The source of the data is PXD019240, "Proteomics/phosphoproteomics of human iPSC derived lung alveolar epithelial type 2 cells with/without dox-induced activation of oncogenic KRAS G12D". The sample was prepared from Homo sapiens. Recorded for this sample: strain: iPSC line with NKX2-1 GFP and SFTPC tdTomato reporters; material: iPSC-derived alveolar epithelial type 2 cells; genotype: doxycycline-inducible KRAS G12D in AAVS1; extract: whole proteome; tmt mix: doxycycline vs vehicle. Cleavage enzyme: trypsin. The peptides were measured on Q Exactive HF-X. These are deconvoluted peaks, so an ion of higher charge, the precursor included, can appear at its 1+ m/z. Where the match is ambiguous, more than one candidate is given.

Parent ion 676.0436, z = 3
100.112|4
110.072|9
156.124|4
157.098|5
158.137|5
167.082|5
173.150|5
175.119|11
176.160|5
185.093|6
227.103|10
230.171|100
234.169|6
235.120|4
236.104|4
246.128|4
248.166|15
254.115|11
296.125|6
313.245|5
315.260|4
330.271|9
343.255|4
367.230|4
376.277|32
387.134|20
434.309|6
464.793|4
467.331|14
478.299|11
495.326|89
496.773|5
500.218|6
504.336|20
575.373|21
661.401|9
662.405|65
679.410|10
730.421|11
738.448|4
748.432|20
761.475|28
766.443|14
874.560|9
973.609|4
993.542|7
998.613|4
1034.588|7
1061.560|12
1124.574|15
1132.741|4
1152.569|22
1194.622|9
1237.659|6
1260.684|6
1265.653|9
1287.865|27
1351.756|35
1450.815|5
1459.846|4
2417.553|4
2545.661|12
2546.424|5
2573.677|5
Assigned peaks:
376.28 → y1 +K[TMT6plex]
504.34 → y2 +Q
575.37 → y3 +A
662.41 → y4 +S
761.48 → y5 +V
874.56 → y6 +L
1034.59 → y7 +C[Carbamidomethyl]
1260.68 → y9 +PE
495.33 → b2 +K[TMT6plex]H
248.17 → b2^2
679.41 → b4 +PS
766.44 → b5 +S
496.77 → b7^2 +PE
1152.57 → b8 +C[Carbamidomethyl]
1265.65 → b9 +L
478.30 → b2-NH3
661.40 → b4-H2O
748.43 → b5-H2O
330.27 → a1
467.33 → a2
738.45 → a5
1124.57 → a8
1237.66 → a9
157.10 → int PS-CO
167.08 → int PS-H2O
185.09 → int PS
227.10 → int PE
235.12 → int HP
387.13 → int PEC[Carbamidomethyl]
500.22 → int PEC[Carbamidomethyl]L
110.07 → Imm-H
230.17 → whole tag
Rank 1: K[TMT6plex]HPSSPEC[Carbamidomethyl]LVSAQK[TMT6plex]
Conf.: probable
Other contenders: none
Mods: a TMT 6/10/11-plex tag on K1, carbamidomethylation on C8 and a TMT 6/10/11-plex tag on K14; Molecular formula: C82[13C]8H150N22[15N]2O26S; Calculated monoisotopic mass: 2025.1083 Da; Precursor mass error: +0.3 ppm; Bond coverage: 10 of 13; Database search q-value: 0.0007; Source protein: Nuclear mitotic apparatus protein 1 (NUMA1, Q14980); Protein positions: 73-86; Measured neutral mass: 2025.109 Da